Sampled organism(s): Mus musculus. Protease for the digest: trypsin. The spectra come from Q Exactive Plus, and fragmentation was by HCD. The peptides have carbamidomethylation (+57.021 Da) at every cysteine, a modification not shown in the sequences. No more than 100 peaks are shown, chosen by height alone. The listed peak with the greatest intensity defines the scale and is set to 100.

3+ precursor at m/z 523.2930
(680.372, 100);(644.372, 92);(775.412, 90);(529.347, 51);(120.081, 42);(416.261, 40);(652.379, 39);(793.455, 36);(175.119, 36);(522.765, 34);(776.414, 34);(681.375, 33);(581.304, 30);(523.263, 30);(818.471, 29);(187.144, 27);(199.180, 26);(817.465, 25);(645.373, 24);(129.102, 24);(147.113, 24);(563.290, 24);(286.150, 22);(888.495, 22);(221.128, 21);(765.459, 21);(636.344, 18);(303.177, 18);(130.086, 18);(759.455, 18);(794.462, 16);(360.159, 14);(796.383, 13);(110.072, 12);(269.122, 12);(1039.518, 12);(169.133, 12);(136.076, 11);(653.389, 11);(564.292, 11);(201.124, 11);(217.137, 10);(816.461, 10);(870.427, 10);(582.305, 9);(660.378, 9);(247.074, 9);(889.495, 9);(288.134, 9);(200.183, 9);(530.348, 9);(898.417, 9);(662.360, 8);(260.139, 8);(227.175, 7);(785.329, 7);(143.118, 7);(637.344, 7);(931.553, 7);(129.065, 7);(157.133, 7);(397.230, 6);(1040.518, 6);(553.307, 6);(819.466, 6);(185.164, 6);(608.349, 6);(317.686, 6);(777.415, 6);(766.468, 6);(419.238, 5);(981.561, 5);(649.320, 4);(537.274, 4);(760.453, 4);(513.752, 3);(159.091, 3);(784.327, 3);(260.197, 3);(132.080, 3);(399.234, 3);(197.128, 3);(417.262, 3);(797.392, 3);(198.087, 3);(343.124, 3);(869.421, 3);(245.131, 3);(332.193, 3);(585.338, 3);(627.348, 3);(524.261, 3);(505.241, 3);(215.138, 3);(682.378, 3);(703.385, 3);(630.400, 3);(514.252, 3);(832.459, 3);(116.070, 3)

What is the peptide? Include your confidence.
{"ERPPTVIMDLIQR": "confident, 99%"}

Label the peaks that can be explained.
y1: 175.119
internal-LI-CO: 199.180
internal-LI-CO+i: 200.183
internal-TV: 201.124
internal-IM-CO: 217.137
internal-LI: 227.175
internal-IM: 245.131
internal-MD: 247.074
b2-NH3: 269.122
b2: 286.150
y2: 303.177
internal-IMD: 360.159
b7²⁺: 397.230
y3-NH3: 399.234
y3: 416.261
y3+i: 417.262
y4: 529.347
y4+i: 530.348
a5: 553.307
b5-H2O: 563.290
b5-H2O+i: 564.292
b5: 581.304
b5+i: 582.305
y5-NH3: 627.348
y5: 644.372
y5+i: 645.373
a6: 652.379
b6-H2O: 662.360
b6: 680.372
b6+i: 681.375
b6+2i: 682.378
a7: 765.459
a7+i: 766.468
y6: 775.412
y6+i: 776.414
y6+2i: 777.415
b7: 793.455
b7+i: 794.462
y7: 888.495
y7+i: 889.495
b9: 1039.518
b9+i: 1040.518

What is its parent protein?
Serine/threonine-protein kinase TAO2 (Taok2, Q6ZQ29), residues 284 to 296.

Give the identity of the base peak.
At m/z 680.372: b6, corresponding to the first 6 residues (ERPPTV), charge 1+.